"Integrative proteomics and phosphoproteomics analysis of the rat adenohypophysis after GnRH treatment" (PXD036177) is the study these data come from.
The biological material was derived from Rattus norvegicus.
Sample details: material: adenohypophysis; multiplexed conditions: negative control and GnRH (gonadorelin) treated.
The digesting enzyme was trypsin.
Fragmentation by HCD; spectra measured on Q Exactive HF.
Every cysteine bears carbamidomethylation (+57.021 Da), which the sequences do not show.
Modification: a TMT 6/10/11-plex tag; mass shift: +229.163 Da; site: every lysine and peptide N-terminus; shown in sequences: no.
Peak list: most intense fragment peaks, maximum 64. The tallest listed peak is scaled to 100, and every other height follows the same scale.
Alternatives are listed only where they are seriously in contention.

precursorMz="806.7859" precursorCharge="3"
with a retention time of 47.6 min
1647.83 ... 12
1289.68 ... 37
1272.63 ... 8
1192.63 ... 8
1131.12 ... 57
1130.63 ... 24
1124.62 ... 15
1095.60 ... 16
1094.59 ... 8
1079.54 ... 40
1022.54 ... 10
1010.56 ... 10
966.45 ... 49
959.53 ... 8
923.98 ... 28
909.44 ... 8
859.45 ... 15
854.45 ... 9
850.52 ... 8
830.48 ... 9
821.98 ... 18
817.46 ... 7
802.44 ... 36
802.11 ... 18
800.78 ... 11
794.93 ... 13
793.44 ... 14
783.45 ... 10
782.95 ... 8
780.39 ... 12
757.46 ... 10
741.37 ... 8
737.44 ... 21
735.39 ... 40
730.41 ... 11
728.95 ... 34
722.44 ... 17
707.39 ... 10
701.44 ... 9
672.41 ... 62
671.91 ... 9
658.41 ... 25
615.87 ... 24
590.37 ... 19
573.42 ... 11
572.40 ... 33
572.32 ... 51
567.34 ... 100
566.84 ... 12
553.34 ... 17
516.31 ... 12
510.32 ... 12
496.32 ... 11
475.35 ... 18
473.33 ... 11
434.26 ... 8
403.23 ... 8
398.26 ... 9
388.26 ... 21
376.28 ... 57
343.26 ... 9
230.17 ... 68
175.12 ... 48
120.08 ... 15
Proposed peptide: GFCFITFKEEEPVK (99%)
Molecular formula: C105[13C]12H179N20[15N]3O29S | Precursor mass error: +3.5 ppm | Matched intensity: 25% | Bonds covered: 9 of 13
Annotation: imm. F (120.08), tag ion (230.17), y1 (376.28), b2 (434.26), y2 (475.35), y3 (572.40), y4 (701.44), b8^2 (730.41), b4 (741.37), y9^2 (782.95), y9^2 isotope (783.45), b9^2 (794.93), precursor-H2O^3 (800.78), y5 (830.48), b5 (854.45), b10^2 (859.45), b11^2 (923.98), y6 (959.53)